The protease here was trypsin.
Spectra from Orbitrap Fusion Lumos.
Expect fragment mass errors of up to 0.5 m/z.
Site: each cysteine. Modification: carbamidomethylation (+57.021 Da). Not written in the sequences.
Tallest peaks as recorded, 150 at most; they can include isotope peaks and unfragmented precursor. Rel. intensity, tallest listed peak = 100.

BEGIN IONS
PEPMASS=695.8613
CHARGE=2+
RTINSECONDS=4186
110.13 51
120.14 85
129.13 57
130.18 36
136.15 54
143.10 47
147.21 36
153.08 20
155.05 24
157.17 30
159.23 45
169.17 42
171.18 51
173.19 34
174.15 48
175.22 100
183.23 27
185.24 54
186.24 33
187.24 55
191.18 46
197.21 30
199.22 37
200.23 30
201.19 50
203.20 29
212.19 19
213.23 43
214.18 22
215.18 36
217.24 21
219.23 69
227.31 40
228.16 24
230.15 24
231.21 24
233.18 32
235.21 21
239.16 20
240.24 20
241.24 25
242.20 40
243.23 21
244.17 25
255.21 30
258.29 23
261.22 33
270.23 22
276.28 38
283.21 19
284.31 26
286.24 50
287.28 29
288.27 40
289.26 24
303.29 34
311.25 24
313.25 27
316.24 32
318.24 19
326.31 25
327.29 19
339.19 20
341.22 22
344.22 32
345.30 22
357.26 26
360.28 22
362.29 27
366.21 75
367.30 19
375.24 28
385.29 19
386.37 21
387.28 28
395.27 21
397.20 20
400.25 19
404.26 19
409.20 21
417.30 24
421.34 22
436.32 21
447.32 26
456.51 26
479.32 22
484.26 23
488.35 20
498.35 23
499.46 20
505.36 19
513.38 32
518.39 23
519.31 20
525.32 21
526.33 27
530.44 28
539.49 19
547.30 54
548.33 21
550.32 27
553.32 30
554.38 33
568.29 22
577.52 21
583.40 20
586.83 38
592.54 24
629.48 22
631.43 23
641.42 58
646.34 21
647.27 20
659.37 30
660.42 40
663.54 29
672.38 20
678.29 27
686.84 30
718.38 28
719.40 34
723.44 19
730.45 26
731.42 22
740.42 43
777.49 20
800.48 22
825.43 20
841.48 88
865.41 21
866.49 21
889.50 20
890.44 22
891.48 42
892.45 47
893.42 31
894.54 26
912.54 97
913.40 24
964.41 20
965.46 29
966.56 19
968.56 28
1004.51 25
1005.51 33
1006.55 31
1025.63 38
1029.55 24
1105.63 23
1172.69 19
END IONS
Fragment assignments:
110.13 immonium H
120.14 immonium F
157.17 y1-H2O
175.22 y1
191.18 a2
219.23 b2
270.23 y2-H2O
288.27 y2
366.21 b3
367.30 b3 isotope
400.25 y3-NH3
417.30 y3
479.32 b4
513.38 y9++
550.32 b5
554.38 y4
641.42 y5
686.84 precursor-H2O++
723.44 y6-NH3
740.42 y6
841.48 y7
912.54 y8
913.40 y8 isotope
1025.63 y9
1172.69 y10
Peptide: SMFLATVSHELR - almost certain, 99%
Theoretical neutral mass: 1389.7075 Da
Matched intensity: 24%
Bond coverage: 10 of 11
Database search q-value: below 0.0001
Order not shown by the fragments: S1-M2